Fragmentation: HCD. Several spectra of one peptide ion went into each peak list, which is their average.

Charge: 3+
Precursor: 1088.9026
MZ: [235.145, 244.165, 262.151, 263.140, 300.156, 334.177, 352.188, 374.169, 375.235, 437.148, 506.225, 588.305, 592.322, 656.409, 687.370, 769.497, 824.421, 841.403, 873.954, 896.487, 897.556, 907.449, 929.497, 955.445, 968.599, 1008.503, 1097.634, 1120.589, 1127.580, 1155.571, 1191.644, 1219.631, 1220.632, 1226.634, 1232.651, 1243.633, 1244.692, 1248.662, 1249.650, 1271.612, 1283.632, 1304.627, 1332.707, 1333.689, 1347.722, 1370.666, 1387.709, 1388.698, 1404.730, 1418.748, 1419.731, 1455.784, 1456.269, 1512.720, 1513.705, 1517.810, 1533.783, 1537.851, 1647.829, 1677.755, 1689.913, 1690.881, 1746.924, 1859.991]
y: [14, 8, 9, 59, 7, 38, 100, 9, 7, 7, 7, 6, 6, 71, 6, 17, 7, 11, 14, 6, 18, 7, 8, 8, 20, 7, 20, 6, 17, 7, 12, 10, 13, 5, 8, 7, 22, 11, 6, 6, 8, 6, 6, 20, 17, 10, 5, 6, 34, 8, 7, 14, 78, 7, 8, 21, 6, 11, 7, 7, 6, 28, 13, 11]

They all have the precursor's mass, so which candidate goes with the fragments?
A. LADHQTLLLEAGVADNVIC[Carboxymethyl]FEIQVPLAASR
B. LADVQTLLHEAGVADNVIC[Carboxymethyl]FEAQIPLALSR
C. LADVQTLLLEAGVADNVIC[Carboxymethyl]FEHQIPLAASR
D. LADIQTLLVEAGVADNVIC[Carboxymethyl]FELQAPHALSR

B. The b and y ions that match come to 3 for A, 20 for B, 2 for C and 3 for D.

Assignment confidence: 99%
Peak annotations:
| m/z | ion |
|---|---|
| 262.15 | y2 |
| 300.16 | b3 |
| 374.17 | internal VIC[Carboxymethyl] |
| 375.24 | y3 |
| 656.41 | y6 |
| 769.50 | y7 |
| 824.42 | b16^2 |
| 873.95 | b17^2 |
| 897.56 | y8 |
| 968.60 | y9 |
| 1097.63 | y10 |
| 1120.59 | b10 |
| 1191.64 | b11 |
| 1244.69 | y11 |
| 1248.66 | b12 |
| 1249.65 | b12 iso1 |
| 1347.72 | b13 |
| 1387.71 | y12-H2O |
| 1388.70 | y12-NH3 |
| 1418.75 | b14 |
| 1419.73 | b14 iso1 |
| 1533.78 | b15 |
| 1647.83 | b16 |
| 1746.92 | b17 |
| 1859.99 | b18 |